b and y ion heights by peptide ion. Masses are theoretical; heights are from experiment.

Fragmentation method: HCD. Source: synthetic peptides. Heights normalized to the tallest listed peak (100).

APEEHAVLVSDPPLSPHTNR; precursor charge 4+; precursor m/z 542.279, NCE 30
(169.097,4) "b2"
(175.119,2) "y1"
(264.138,1) "y4(2+)"
(282.624,1) "b5(2+)"
(289.162,1) "y2"
(298.140,1) "b3"
(312.664,2) "y5(2+)"
(340.186,11) "y9(3+)"
(356.180,2) "y6(2+)"
(367.677,3) "b7(2+)"
(390.210,2) "y3"
(412.722,1) "y7(2+)"
(424.219,6) "b8(2+)"
(461.249,14) "y8(2+)"
(473.753,2) "b9(2+)"
(478.256,1) "y13(3+)"
(509.775,100) "y9(2+)"
(511.279,3) "y14(3+)"
(517.269,3) "b10(2+)"
(527.268,1) "y4"
(564.241,4) "b5"
(567.289,4) "y10(2+)"
(574.783,2) "b11(2+)"
(610.805,6) "y11(2+)"
(623.309,1) "b12(2+)"
(624.321,10) "y5"
(635.278,6) "b6"
(660.339,4) "y12(2+)"
(711.353,6) "y6"
(734.347,11) "b7"
(824.437,3) "y7"
(847.431,14) "b8"
(921.490,10) "y8"
(946.499,2) "b9"
(1018.543,3) "y9"

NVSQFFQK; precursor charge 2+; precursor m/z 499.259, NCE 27
(147.113,4) "y1"
(214.119,23) "b2"
(275.171,5) "y2"
(301.151,2) "b3"
(349.187,1) "y5(2+)"
(392.703,1) "y6(2+)"
(422.240,8) "y3"
(429.209,1) "b4"
(442.237,1) "y7(2+)"
(569.308,10) "y4"
(576.278,1) "b5"
(697.367,7) "y5"
(723.346,1) "b6"
(784.399,100) "y6"
(851.405,1) "b7"
(883.467,2) "y7"

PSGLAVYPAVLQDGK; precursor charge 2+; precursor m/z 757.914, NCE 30
(147.113,8) "y1"
(185.092,19) "b2"
(204.134,10) "y2"
(242.114,50) "b3"
(319.161,10) "y3"
(355.198,48) "b4"
(414.235,2) "y8(2+)"
(426.235,69) "b5"
(447.220,19) "y4"
(495.766,1) "y9(2+)"
(525.303,43) "b6"
(545.301,3) "y10(2+)"
(560.304,29) "y5"
(659.372,10) "y6"
(688.366,19) "b7"
(730.409,6) "y7"
(827.462,100) "y8"
(856.456,2) "b9"
(955.525,3) "b10"
(990.525,67) "y9"
(1089.594,28) "y10"
(1160.631,31) "y11"
(1273.715,3) "y12"
(1330.737,6) "y13"
(1417.769,5) "y14"

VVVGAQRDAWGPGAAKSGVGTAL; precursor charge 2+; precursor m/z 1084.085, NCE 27
(199.144,18) "b2"
(604.330,13) "y7"
(647.339,8) "b13(2+)"
(682.857,11) "b14(2+)"
(710.431,12) "b7"
(732.425,23) "y8"
(782.423,6) "b16(2+)"
(803.462,19) "y9"
(825.458,42) "b8"
(825.939,38) "b17(2+)"
(854.450,17) "b18(2+)"
(874.499,8) "y10"
(896.495,35) "b9"
(903.984,51) "b19(2+)"
(932.495,7) "b20(2+)"
(935.482,15) "y20(2+)"
(983.019,18) "b21(2+)"
(985.016,27) "y21(2+)"
(1018.537,33) "b22(2+)"
(1028.573,28) "y12"
(1082.574,100) "b10"
(1085.595,50) "y13"
(1139.596,71) "b11"
(1271.674,8) "y14"
(1293.670,9) "b13"
(1342.711,18) "y15"
(1364.707,35) "b14"
(1435.744,36) "b15"
(1563.839,27) "b16"

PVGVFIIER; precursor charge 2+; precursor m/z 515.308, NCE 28
(175.119,4) "y1"
(197.128,34) "b2"
(254.150,14) "b3"
(304.162,2) "y2"
(353.218,14) "b4"
(417.246,5) "y3"
(417.248,5) "y7(2+)"
(500.287,4) "b5"
(530.330,11) "y4"
(613.371,3) "b6"
(677.398,37) "y5"
(776.466,5) "y6"
(833.488,100) "y7"
(932.556,22) "y8"

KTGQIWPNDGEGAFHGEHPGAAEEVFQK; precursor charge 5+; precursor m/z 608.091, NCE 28
(147.113,23) "y1"
(230.150,3) "b2"
(261.158,3) "y4(2+)"
(275.171,9) "y2"
(357.700,12) "b6(2+)"
(415.230,15) "b4"
(422.240,13) "y3"
(521.308,8) "y4"
(528.314,100) "b5"
(538.275,47) "y10(2+)"
(561.602,3) "y15(3+)"
(604.288,9) "y17(3+)"
(647.303,5) "y18(3+)"
(650.351,6) "y5"
(666.310,14) "y19(3+)"
(699.836,7) "y13(2+)"
(704.652,8) "y20(3+)"
(705.993,3) "b20(3+)"
(714.393,33) "b6"
(742.666,11) "y21(3+)"
(768.365,14) "y14(2+)"
(775.017,60) "y22(3+)"
(779.393,7) "y6"
(841.900,7) "y15(2+)"
(850.430,9) "y7"
(877.418,5) "y16(2+)"
(905.929,18) "y17(2+)"
(921.468,5) "y8"
(970.450,6) "y18(2+)"
(978.489,10) "y9"
(998.961,9) "y19(2+)"
(1056.474,8) "y20(2+)"
(1075.542,18) "y10"
(1113.496,7) "y21(2+)"

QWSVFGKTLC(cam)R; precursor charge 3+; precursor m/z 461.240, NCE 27
(175.119,5) "y1"
(275.144,2) "y4(2+)"
(315.145,3) "b2"
(335.150,10) "y2"
(339.192,8) "y5(2+)"
(367.703,24) "y6(2+)"
(417.219,1) "b7(2+)"
(441.237,100) "y7(2+)"
(448.234,15) "y3"
(490.771,18) "y8(2+)"
(534.287,81) "y9(2+)"
(549.281,44) "y4"
(604.300,2) "b10(2+)"
(627.327,11) "y10(2+)"
(677.376,5) "y5"
(734.398,16) "y6"
(881.466,11) "y7"